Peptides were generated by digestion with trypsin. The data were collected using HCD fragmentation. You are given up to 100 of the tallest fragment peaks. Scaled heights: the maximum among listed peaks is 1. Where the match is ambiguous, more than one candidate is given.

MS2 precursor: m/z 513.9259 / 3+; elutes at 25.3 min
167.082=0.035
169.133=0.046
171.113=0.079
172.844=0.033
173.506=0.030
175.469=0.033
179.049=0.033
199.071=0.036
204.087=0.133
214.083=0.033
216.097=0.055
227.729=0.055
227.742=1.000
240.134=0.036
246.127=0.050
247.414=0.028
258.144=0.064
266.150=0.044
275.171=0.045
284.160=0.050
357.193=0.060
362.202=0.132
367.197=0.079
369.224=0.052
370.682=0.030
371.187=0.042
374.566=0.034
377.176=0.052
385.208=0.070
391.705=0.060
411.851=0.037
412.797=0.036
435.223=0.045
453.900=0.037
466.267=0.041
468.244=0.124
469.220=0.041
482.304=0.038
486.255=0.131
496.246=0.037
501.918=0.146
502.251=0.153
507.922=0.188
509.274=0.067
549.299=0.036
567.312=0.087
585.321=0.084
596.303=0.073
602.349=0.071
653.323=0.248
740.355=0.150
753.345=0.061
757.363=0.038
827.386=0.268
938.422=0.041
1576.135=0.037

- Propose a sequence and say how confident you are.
  1. TPSVTVQSSGSFSQK (very strong, 99%)

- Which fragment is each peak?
  y8+	827.386
y6+	653.323
p-H2O+++	507.922
y7+	740.355
y3+	362.202
b5+	486.255
b5-H2O+	468.244
b6-H2O+	567.312
b6+	585.321
b4-H2O+	367.197
a2+	171.113
y5+	596.303
b4+	385.208
y4+	509.274
a3+	258.144
QS internal	216.097
PSV internal	284.160
y2+	275.171
PSV-H2O internal	266.150
y9-NH3+	938.422
y9-H2O++	469.220
y7++	370.682

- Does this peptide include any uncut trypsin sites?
  No missed sites.